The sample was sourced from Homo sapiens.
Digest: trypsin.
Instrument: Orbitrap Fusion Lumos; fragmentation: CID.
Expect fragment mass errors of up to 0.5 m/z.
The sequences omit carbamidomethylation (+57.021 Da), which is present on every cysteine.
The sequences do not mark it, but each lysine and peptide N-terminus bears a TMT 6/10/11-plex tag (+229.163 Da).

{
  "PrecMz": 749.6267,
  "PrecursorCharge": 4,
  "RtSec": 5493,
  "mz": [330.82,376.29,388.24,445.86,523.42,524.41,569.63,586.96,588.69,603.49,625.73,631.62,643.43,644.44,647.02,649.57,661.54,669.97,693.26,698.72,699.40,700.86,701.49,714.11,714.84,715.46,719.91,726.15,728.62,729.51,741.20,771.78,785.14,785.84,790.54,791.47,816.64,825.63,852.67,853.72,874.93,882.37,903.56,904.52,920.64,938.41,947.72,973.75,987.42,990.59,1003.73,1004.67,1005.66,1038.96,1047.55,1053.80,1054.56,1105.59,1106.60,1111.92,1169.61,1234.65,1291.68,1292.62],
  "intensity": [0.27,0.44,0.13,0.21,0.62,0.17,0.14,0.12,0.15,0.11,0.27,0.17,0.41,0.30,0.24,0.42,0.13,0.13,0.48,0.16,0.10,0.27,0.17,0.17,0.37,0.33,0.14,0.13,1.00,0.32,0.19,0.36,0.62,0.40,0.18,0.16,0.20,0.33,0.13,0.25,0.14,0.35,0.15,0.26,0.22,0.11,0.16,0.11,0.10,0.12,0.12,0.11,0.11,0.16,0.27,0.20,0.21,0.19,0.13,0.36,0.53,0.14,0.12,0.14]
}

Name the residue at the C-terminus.
Residue: lysine (K).

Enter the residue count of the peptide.
22 residues in total.

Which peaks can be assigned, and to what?
y1 +K = 376.29, y2 +F = 523.42, y3(2+) +H = 330.82, y4(2+) +D = 388.24, y5(2+) +D = 445.86, y6 +D = 1005.66, y8(2+) +TV = 603.49, y9 +S = 1292.62, y9(2+) = 647.02, y10(2+) +Y = 728.62, y11(2+) +I = 785.14, y12(2+) +H = 853.72, y12(3+) = 569.63, y13(2+) +G = 882.37, y13(3+) = 588.69, y14(3+) +E = 631.62, y15(2+) +N = 1003.73, y16(3+) +S = 698.72, y19(2+) +DFL = 1234.65, b4 = 643.43, b5 +F = 790.54, b6 +L = 903.56, b7 +S = 990.59, b11(2+) = 714.84, b13(2+) +IY = 852.67, b17(2+) = 1053.80, y2+i = 524.41

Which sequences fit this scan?
QAVDFLSNEGHIYSTVDDDHFK, 0.99

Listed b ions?
b4, b5, b6, b7, b11, b13 and b17.

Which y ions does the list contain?
y1, y2, y3, y4, y5, y6, y8, y9, y10, y11, y12, y13, y14, y15, y16 and y19.